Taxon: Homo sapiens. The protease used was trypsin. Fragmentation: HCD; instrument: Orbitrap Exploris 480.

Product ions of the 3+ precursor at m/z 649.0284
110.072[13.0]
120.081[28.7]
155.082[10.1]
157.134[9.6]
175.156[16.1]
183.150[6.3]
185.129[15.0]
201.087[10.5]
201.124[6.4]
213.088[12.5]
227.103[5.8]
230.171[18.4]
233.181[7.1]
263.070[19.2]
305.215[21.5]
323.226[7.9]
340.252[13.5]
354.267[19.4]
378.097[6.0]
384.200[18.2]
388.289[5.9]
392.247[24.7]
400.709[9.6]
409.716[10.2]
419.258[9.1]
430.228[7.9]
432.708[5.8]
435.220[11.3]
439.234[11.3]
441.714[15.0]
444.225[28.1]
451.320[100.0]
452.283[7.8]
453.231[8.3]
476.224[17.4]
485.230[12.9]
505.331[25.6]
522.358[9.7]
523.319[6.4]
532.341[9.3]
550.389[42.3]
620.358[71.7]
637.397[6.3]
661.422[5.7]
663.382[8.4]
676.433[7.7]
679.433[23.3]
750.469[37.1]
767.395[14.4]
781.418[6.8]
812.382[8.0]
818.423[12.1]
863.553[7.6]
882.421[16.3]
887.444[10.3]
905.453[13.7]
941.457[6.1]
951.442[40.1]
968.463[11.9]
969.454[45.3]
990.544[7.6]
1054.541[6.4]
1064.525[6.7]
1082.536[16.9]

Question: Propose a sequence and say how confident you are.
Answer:
* (tmtpro)-SLDM(ox)DSIIAEVK(tmtpro) 0.99

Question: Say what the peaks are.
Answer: internal IA-28 = 157.134, internal IA = 185.129, internal AE = 201.087, internal SI = 201.124, internal DM(ox) = 263.070, whole tag = 305.215, internal DM(ox)D = 378.097, b1 = 392.247, y1 = 451.320, b2 = 505.331, y7^2 = 532.341, y2 = 550.389, b3 = 620.358, y3-18 = 661.422, y3 = 679.433, y4 = 750.469, b4 = 767.395, b5-64 = 818.423, y5 = 863.553, b5 = 882.421, b6-64 = 905.453, a6 = 941.457, b6-18 = 951.442, b6 = 969.454, a7 = 1054.541, b7-18 = 1064.525, b7 = 1082.536

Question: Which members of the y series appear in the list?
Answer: y1, y2, y3, y4, y5 and y7.

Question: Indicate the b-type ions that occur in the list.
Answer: b1, b2, b3, b4, b5, b6 and b7.